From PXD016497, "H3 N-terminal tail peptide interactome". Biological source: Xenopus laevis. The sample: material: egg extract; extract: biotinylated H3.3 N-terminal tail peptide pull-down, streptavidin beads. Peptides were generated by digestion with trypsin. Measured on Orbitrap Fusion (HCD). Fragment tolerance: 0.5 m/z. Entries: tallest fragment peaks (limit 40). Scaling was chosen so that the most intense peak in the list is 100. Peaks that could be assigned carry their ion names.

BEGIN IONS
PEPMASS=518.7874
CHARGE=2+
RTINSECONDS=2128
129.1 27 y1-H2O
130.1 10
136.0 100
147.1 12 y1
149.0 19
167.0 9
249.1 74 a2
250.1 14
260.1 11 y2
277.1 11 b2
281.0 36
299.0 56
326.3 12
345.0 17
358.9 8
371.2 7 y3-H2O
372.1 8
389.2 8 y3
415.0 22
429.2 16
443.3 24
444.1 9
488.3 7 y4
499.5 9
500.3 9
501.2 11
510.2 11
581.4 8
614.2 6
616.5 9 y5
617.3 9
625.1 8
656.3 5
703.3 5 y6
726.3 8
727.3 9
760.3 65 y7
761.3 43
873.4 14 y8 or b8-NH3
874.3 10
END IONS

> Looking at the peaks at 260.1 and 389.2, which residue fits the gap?
With a residue mass of 129.0, glutamate (E) matches the gap of 129.1.

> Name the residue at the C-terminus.
K, lysine.

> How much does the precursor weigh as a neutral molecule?
1035.560 Da, from (m/z − 1.00728) × 2.

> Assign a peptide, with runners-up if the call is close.
YLGSQVELK, very strong

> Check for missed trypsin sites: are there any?
No missed sites.